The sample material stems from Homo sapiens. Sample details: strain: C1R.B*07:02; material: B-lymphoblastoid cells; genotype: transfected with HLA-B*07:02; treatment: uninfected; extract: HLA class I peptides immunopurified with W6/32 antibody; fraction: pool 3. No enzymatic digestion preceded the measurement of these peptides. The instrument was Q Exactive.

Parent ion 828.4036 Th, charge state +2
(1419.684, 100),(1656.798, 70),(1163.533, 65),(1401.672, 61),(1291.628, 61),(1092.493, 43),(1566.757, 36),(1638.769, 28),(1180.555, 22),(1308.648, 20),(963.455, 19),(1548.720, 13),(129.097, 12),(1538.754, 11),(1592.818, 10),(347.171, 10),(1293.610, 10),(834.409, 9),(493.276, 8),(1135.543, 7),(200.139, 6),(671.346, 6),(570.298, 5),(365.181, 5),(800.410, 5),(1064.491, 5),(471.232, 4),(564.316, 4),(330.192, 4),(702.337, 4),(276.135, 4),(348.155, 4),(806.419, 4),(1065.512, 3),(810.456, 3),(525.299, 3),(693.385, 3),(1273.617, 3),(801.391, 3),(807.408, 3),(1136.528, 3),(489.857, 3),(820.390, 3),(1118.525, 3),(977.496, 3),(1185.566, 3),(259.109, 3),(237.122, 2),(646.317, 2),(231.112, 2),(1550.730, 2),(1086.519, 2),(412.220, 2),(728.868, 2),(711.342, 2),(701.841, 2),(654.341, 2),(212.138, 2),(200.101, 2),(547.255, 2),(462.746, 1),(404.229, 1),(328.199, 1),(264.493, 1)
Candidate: AQRDVTYEEAKQFA (very strong)
Modified residues: none; Precursor mass error: -1.5 ppm; Bonds covered: 11 of 13; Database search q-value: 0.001; Source protein: Ras-related protein Rab-14 (RAB14, P61106); Position in protein: 130-143; Species: Homo sapiens; Precursor neutral mass: 1654.793 Da
Peak assignments: b(2) (200.101), int. AK (200.139), y(2) (237.122), int. QF (276.135), int. AKQ (328.199), y(3)-18 (347.171), y(3)-17 (348.155), y(3) (365.181), int. KQF (404.229), b(4) (471.232), y(4) (493.276), y(5) (564.316), b(5) (570.298), b(11)^2+ (646.317), b(6) (671.346), b(12)-17^2+ (701.841), a(7) (806.419), b(7) (834.409), b(8) (963.455), y(9) (1086.519), b(9) (1092.493), a(10) (1135.543), b(10) (1163.533), y(10) (1185.566), b(11)-18 (1273.617), b(11) (1291.628), b(12)-18 (1401.672), b(12) (1419.684), a(13) (1538.754), b(13) (1566.757)